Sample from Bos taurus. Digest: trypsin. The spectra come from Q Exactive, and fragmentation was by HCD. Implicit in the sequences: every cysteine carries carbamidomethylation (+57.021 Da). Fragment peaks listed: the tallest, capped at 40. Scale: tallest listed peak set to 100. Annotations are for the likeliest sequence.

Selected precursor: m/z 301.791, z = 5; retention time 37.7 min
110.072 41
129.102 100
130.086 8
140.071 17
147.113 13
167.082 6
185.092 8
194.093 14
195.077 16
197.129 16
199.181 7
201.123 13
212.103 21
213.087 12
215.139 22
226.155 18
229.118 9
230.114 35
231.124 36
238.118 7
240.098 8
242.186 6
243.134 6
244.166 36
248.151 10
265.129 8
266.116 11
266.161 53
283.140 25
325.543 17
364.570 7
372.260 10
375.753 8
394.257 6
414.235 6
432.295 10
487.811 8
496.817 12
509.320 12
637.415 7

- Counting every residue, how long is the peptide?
  The peptide has 13 residues.

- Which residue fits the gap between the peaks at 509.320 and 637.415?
  Subtraction gives 128.095, which matches the residue mass of lysine (K) (128.095).

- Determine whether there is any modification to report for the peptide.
  The answer is no.

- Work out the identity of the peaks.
  147.11 (y1 +K), 244.17 (y2 +P), 372.26 (y3 +K), 509.32 (y4 +H), 637.42 (y5 +K), 375.75 (y6^2 +L), 432.30 (y7^2 +L), 496.82 (y8^2 +E), 364.57 (y9^3 +V), 230.11 (b2 +QT), 414.24 (b4 +AL), 129.10 (y1-H2O), 130.09 (y1-NH3), 226.16 (y2-H2O), 487.81 (y8-H2O^2), 212.10 (b2-H2O), 213.09 (b2-NH3), 283.14 (b3-H2O), 394.26 (internal KHK), 110.07 (H immonium)

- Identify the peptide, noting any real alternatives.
  QTALVELLKHKPK
How sure: high

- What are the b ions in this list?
  b2 and b4.

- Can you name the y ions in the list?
  y1, y2, y3, y4, y5, y6, y7, y8 and y9.